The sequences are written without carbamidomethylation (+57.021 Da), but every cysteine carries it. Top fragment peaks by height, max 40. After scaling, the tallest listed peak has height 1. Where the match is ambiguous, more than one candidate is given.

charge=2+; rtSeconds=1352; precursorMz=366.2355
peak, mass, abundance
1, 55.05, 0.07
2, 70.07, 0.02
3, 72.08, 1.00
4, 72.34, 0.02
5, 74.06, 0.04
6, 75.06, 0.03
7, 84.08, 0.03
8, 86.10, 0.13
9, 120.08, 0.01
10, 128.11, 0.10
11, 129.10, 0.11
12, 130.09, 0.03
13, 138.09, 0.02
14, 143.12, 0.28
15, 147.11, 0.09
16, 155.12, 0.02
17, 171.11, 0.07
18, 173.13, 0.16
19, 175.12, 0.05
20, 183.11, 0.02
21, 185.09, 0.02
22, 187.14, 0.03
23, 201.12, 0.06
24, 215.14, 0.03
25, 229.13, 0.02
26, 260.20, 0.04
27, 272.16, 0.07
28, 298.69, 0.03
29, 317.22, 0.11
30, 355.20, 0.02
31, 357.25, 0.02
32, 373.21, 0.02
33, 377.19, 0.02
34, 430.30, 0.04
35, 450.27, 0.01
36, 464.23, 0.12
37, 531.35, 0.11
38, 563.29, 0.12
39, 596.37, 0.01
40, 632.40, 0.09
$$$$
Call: VTTLGLK (99%)
PTMs: none | Elemental formula: C33H62N8O10 | Calculated monoisotopic mass: 730.4589 Da | Mass error: -3.3 ppm | Cleavages seen: 6 of 6 | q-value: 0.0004 | Protein match: Riboflavin synthase (ribE, A0A0K2GFF9) | Residues: 166-172 | Protein's organism: Nitrospira moscoviensis | Residues the ladder does not order: none
Peak labels:
- y(1) +K, 147.11
- y(2) +L, 260.20
- y(3) +G, 317.22
- y(4) +L, 430.30
- y(5) +T, 531.35
- y(6) +T, 632.40
- b(2) +VT, 201.12
- y(1)-H2O, 129.10
- y(1)-NH3, 130.09
- b(2)-H2O, 183.11
- a(2), 173.13
- internal-LG-CO, 143.12
- internal-LG, 171.11
- internal-TL-CO, 187.14
- internal-TL, 215.14
- internal-TLG, 272.16
- internal-TTLG, 373.21
- imm(V), 72.08
- imm(T), 74.06
- imm(K-NH3), 84.08
- imm(L/I), 86.10

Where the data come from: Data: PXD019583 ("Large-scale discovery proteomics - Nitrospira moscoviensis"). Source organism: Nitrospira moscoviensis. The sample: run type: fraction series; strain: M-1; genome: NZ_CP011801.1; material: cells; medium: NOB mineral salts medium with nitrite; setting: membrane bioreactor, steady state; extract: soluble protein fraction, high pH reversed-phase fractionated; fraction: high pH fraction 4. The enzyme used for digestion was trypsin. The measurements were made on Q Exactive.